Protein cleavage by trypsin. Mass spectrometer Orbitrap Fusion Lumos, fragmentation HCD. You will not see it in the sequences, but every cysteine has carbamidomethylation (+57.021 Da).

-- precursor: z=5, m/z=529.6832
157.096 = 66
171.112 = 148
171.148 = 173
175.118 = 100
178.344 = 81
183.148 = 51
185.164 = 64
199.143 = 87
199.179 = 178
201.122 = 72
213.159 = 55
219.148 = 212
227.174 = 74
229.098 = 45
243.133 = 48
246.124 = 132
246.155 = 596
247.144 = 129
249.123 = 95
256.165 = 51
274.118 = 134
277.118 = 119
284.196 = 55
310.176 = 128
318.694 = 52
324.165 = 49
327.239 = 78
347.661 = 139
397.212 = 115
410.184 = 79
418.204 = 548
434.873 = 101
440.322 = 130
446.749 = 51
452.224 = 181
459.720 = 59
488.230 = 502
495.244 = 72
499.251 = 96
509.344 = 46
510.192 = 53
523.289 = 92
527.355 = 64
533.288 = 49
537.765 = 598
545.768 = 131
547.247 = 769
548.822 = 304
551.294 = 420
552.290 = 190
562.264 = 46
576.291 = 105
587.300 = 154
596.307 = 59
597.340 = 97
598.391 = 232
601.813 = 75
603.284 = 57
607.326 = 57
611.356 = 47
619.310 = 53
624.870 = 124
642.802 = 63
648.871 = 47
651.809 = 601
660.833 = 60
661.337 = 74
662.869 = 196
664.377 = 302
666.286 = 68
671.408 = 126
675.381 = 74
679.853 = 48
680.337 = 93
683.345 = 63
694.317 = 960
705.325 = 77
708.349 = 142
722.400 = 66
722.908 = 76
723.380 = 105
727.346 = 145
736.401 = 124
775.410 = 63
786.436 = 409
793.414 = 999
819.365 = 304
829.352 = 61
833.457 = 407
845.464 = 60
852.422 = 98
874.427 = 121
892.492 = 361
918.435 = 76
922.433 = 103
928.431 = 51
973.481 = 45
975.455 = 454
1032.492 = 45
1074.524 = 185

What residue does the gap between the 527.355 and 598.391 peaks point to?
Here the gap is 71.036, a match for alanine (A) with its residue mass of 71.037.

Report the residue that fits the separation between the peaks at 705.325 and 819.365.
The interval measures 114.040 and matches asparagine (N), residue mass 114.043.

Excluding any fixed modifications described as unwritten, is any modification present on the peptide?
No modifications to list.

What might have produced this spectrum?
KVVISAPSKDAPMFVVGVNEHEYK (high, 99%)

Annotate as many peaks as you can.
m/z 256.165: internal-VVG
m/z 310.176: y2
m/z 327.239: b3
m/z 410.184: y6(2+)
m/z 440.322: b4
m/z 459.720: y7(2+)
m/z 488.230: y8(2+)
m/z 499.251: internal-PSKDA
m/z 509.344: b5-H2O
m/z 510.192: internal-NEHE
m/z 527.355: b5
m/z 537.765: y9(2+)
m/z 548.822: b11(2+)
m/z 587.300: y10(2+)
m/z 596.307: internal-PSKDAP
m/z 598.391: b6
m/z 660.833: y11(2+)
m/z 661.337: y11(2+) isotope
m/z 662.869: b13(2+)
m/z 705.325: y5
m/z 736.401: b14(2+)
m/z 819.365: y6
m/z 918.435: y7
m/z 975.455: y8
m/z 1074.524: y9
Probably co-isolated: SVHGAVIEVFEGDAR, charge 3, m/z 529.27; its peaks: y1 175.118, y2 246.155, b3 324.165, y4 418.204, b5 452.224, y5 547.247, b6 551.294, b7 664.377, y6 694.317, b9 892.492, y8 922.433